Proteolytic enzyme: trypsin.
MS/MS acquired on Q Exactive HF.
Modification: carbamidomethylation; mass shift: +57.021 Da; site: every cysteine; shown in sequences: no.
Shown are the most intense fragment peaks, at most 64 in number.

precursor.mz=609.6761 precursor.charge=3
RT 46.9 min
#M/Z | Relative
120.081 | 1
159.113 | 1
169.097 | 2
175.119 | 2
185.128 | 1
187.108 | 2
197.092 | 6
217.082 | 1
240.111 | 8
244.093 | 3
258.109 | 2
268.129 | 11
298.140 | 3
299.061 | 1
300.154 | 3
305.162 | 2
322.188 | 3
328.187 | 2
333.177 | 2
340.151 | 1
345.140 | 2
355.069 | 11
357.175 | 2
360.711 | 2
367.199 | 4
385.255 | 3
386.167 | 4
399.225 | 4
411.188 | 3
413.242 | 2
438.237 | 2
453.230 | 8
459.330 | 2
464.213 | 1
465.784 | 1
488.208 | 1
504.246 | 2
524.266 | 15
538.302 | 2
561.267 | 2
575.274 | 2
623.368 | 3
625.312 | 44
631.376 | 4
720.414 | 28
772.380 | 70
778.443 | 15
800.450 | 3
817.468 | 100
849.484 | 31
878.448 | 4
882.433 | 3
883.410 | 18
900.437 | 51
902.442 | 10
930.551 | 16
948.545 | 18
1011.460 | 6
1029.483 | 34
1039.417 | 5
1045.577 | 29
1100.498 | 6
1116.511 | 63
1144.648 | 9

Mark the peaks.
{"y7": 817.468, "y9": 1045.577, "y6": 720.414, "y8": 930.551, "y10": 1144.648, "b4": 386.167, "internal ALVD": 399.225, "internal DIA": 300.154, "y3": 385.255, "y5": 623.368, "internal DIAL": 413.242, "y1": 175.119, "internal QDI": 357.175, "internal LVD": 328.187, "y6++": 360.711, "y8++": 465.784}

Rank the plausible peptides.
AAQDIALVDLPPTHPIR
ID confidence: 99%
Probable second peptide in the scan: VSEQFTAMFR [z=2] - b2 187.108, y2 322.188, y3 453.230, y4 524.266, y5 625.312, y6 772.380, y7 900.437, y8 1029.483, y9 1116.511